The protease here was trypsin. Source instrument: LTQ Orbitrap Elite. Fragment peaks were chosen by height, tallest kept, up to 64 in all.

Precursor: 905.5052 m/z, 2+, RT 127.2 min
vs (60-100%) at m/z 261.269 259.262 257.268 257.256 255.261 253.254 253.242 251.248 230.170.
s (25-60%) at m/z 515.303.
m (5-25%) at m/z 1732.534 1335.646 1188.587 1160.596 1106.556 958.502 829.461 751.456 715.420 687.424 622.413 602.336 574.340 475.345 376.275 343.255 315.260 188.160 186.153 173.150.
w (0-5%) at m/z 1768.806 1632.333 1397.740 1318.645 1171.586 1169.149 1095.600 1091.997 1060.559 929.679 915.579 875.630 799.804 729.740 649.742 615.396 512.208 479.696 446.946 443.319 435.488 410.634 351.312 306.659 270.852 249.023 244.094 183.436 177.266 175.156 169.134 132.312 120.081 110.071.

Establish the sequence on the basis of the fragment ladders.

With a charge of 2+, the precursor at m/z 905.5052 amounts to 1808.996 Da as a neutral molecule.

The y series goes from the C-terminus, and its starting value is water plus a proton (19.018):
y1 376.275: +357.257 = K(+229.16)
y2 475.345: +99.070 = V
y3 622.413: +147.068 = F
y4 751.456: +129.043 = E
Last y ion to MH+: 1058.55 = an unassigned stretch

b series, N-terminal residue first, counted from a proton (1.007):
b1 343.255: +342.248 = L/I with the terminal +229.16
b3 515.303: +172.048 = maybe D + G; order not shown
b4 602.336: +87.033 = S
b5 715.420: +113.084 = L/I
b6 829.461: +114.041 = N
b7 958.502: +129.041 = E
b9 1188.587: +230.085 = maybe E + T; order not shown
The last b ion falls 603.41 short of MH+ minus water, which corresponds to an unassigned stretch

From b 958.502, y 751.456 and the neutral mass: 101.05 = T

Sequence with mass gaps: (tmt)-L<172.048>SLNETEFVK(tmt). Any L could be I.

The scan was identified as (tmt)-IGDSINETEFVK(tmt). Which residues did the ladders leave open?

172.048 = GD (calculated 172.048)
Peptide mass: 1808.993 Da (calculated).

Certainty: 99%
Labelled peaks: 376.275 (y1); 475.345 (y2); 622.413 (y3); 751.456 (y4); 343.255 (b1); 515.303 (b3); 602.336 (b4); 715.420 (b5); 829.461 (b6); 958.502 (b7); 1188.587 (b9); 1318.645 (b10-NH3); 315.260 (a1); 574.340 (a4); 687.424 (a5); 1160.596 (a9); 120.081 (Imm-F); 230.170 (tag ion)